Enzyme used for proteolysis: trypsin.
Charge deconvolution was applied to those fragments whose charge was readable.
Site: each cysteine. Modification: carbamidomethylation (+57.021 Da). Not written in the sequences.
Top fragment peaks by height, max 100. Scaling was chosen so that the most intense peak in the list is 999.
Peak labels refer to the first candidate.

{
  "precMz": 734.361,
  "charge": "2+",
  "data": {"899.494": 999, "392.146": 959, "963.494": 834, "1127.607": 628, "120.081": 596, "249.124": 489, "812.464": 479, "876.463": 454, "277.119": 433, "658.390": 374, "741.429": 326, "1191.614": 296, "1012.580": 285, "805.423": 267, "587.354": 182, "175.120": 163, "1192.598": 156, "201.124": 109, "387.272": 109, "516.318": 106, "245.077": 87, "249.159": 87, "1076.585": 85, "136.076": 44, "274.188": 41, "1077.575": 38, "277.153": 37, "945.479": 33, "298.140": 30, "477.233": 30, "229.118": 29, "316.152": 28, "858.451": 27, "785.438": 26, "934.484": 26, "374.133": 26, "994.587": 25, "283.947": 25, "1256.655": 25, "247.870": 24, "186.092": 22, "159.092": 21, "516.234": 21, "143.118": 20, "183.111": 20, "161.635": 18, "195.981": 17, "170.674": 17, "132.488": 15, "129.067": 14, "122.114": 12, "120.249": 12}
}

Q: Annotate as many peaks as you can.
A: 120.081 immonium F | 175.120 y1 | 201.124 LS internal | 229.118 DL internal | 245.077 ED internal | 249.124 a2 | 274.188 y2 | 277.119 b2 | 298.140 DLS-H2O internal | 316.152 DLS internal | 374.133 b3-H2O | 387.272 y3 | 392.146 b3 | 516.318 y4 | 587.354 y5 | 658.390 y6 | 741.429 y7-CH4SO | 805.423 y7 | 812.464 y8-CH4SO | 858.451 y8-H2O | 876.463 y8 | 899.494 y9-CH4SO | 945.479 y9-H2O | 963.494 y9 | 1012.580 y10-CH4SO | 1076.585 y10 | 1127.607 y11-CH4SO | 1191.614 y11 | 1256.655 y12-CH4SO

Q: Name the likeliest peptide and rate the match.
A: FEDLSAM(+15.99)AAELVR
Confidence in the match: 99%

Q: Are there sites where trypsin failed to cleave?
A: Count: 0.

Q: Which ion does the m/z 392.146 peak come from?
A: That peak, m/z 392.146, is b3: the first 3 residues (FED), charge 1+.

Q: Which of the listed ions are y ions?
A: y1, y2, y3, y4, y5, y6, y7, y8, y9, y10 and y11.

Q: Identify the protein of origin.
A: Spectrin beta chain, non-erythrocytic 1 (LOC118278469, A0A9R0E5Y1, Spodoptera frugiperda), residues 490 to 502; number of other genes with the same peptide: 1.